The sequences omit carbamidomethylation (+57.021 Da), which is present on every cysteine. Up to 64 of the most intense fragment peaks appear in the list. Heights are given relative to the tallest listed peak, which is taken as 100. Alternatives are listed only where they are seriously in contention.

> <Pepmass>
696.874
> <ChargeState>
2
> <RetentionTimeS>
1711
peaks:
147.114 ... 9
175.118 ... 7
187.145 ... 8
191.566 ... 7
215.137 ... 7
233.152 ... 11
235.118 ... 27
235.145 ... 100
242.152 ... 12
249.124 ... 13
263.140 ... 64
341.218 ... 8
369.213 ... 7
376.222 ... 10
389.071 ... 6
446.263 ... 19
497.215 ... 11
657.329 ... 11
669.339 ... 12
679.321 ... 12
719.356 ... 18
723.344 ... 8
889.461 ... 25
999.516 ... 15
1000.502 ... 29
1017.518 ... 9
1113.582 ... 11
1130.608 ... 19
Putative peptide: YVLQGIKENDTI (prob. 90%)
Mods: none
Calculated mass: 1391.7296 Da
Share of listed intensity explained: 68%
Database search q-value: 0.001
Fragment matches:
- a2, 235.145
- b2, 263.140
- y9-NH3, 1000.502
- y8, 889.461
- y10, 1130.608
- y6, 719.356
- y9-H2O, 999.516
- internal LQ, 242.152
- y10-NH3, 1113.582
- y2, 233.152
- b3, 376.222
- y9, 1017.518
- internal VLQ, 341.218
- y2-H2O, 215.137

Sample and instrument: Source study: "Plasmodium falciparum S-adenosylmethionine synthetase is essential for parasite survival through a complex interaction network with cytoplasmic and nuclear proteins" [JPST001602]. Recorded for this sample: organism: Plasmodium falciparum; strain: NF54; extract: streptavidin pull-down of biotinylated proteins; method: nanoLC-MS/MS Orbitrap Exploris 480 DDA positive mode. The protease here was trypsin. How were the ions fragmented? By HCD.